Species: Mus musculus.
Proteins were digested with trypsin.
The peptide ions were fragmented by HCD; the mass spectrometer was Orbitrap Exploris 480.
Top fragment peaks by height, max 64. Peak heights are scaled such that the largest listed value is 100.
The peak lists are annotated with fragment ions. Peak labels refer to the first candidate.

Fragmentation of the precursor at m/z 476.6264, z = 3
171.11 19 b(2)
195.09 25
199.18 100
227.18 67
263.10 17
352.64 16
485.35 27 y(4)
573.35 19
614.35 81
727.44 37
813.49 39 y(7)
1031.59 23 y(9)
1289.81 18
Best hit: GLLLAFAEQPIKK
Probability: 0.90
Modifications: none
Matched intensity: 22%
Cleavages seen: 4 of 12
Stretches of unproven order: G1-L2, A5-F6, A7-Q9, P10-K13